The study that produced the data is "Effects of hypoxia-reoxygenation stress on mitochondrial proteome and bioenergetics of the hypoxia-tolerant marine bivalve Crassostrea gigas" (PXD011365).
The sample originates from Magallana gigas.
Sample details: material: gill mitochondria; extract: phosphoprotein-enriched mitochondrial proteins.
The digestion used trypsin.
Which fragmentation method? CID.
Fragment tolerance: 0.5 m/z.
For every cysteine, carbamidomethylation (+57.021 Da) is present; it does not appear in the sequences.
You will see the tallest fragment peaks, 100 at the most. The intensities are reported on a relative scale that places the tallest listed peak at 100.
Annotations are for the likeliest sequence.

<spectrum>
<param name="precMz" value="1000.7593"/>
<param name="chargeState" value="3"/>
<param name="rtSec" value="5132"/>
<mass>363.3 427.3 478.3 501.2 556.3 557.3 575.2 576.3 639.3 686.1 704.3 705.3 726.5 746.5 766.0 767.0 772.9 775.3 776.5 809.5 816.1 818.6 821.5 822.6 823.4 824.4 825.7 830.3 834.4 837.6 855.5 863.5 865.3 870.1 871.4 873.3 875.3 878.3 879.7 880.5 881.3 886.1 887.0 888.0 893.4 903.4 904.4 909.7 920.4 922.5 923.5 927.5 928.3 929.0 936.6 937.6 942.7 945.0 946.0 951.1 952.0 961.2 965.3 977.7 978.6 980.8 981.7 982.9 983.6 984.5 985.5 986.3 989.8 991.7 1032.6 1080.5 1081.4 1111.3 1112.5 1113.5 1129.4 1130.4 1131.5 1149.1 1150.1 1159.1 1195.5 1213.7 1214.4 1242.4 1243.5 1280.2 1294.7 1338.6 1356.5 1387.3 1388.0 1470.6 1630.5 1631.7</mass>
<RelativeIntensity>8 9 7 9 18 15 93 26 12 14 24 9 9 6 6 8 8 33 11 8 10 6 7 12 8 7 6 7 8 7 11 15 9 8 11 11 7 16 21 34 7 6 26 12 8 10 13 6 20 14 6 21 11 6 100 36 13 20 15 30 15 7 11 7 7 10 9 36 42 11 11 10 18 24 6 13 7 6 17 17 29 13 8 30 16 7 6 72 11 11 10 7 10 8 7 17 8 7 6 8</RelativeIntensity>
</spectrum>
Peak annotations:
  363.3 y3
  478.3 y4
  501.2 y9++
  575.2 y5
  576.3 y5 13C
  704.3 y6
  705.3 y6 13C
  766.0 y13++
  775.3 y7
  776.5 y7 13C
  816.1 b13++ or y20+++
  821.5 b7
  879.7 b14++
  903.4 y15++ or b8-NH3
  904.4 y8
  920.4 b8
  927.5 b15-H2O++
  936.6 b15++
  1080.5 b9
  1112.5 y10-NH3
  1129.4 y10
  1130.4 y10 13C
  1149.1 b19++
  1159.1 y19++
  1195.5 b10
  1213.7 b20++
  1242.4 y11
  1243.5 y11 13C
  1280.2 y21++
  1387.3 y23++
  1470.6 b12
  1630.5 b13
Sequences that fit:
1) VQVDIEHVCDCDCQLQPEAEPDSEK	99%
Mods: only the fixed ones
Theoretical neutral mass: 2999.2583 Da
Precursor mass error: -0.7 ppm
Intensity explained: 45%
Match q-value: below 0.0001
Neutral mass: 2999.256 Da
Order not fixed by the main ion series: V1-Q2, V3-D4, I5-E6, C11-D12, S23-K25